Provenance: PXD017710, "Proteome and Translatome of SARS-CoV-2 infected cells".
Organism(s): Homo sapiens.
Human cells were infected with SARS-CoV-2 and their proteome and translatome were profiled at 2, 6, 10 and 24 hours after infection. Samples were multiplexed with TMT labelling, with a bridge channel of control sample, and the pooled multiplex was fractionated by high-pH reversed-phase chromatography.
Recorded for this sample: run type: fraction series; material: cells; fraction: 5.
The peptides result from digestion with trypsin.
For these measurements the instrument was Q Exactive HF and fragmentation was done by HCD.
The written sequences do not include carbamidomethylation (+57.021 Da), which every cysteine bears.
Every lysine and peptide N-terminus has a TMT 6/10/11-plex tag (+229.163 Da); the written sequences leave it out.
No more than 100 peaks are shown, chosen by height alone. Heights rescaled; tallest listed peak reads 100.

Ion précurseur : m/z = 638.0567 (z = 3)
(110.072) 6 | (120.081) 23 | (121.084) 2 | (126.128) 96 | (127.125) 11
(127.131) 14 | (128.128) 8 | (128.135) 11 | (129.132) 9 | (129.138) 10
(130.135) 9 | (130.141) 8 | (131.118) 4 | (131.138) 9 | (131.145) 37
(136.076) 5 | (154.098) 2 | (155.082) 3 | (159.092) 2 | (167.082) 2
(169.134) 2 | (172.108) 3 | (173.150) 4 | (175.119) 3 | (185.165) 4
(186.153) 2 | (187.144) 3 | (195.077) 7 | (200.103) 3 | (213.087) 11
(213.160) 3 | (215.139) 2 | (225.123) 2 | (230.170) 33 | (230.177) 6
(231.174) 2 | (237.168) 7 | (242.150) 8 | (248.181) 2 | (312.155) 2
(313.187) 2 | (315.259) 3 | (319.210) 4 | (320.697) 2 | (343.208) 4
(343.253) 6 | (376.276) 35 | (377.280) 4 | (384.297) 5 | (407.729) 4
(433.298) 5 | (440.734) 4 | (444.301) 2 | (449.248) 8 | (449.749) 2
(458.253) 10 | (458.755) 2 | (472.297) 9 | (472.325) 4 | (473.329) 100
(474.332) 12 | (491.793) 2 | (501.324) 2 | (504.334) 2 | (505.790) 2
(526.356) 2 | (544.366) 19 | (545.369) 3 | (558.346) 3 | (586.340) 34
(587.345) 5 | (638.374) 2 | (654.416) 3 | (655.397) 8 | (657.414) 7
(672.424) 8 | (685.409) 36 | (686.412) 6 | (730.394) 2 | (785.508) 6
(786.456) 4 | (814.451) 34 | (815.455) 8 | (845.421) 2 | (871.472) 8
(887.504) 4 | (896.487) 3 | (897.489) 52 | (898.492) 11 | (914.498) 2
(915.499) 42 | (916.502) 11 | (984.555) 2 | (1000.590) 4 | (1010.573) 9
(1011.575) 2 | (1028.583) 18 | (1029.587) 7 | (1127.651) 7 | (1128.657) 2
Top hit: IENVETLVLQAPK
Conf.: 99%
Modifications: only the fixed ones
Calculated mass: 1911.1447 Da
Precursor error: +1.9 ppm
Explained intensity: 83%
Backbone bonds with an ion: 12 of 12
From protein: Kinesin-like protein KIF20A (KIF20A, O95235)
Observed mass: 1911.148 Da
Stretches of unproven order: none
Peaks accounted for:
126.128 → tag reporter
127.125 → tag reporter
127.131 → tag reporter
128.128 → tag reporter
128.135 → tag reporter
129.132 → tag reporter
129.138 → tag reporter
130.135 → tag reporter
130.141 → tag reporter
131.138 → tag reporter
131.145 → tag reporter
172.108 → QA-CO internal
185.165 → LV-CO internal
187.144 → TL-CO internal
200.103 → QA internal
213.160 → LV internal
215.139 → TL internal
230.170 → whole tag
231.174 → whole tag 13C
237.168 → y2^2+
242.150 → LQ internal
313.187 → LQA internal
315.259 → a1
343.253 → b1
376.276 → y1
377.280 → y1 13C
444.301 → a2
472.297 → b2
473.329 → y2
474.332 → y2 13C
526.356 → y3-H2O
544.366 → y3
545.369 → y3 13C
558.346 → a3
586.340 → b3
587.345 → b3 13C
654.416 → y4-H2O
655.397 → y4-NH3
657.414 → a4
672.424 → y4
685.409 → b4
686.412 → b4 13C
785.508 → y5
786.456 → a5
814.451 → b5
815.455 → b5 13C
887.504 → a6
897.489 → b6-H2O
898.492 → b6-H2O 13C
915.499 → b6
916.502 → b6 13C
1000.590 → a7
1010.573 → b7-H2O
1011.575 → b7-H2O 13C
1028.583 → b7
1029.587 → b7 13C
1127.651 → b8
1128.657 → b8 13C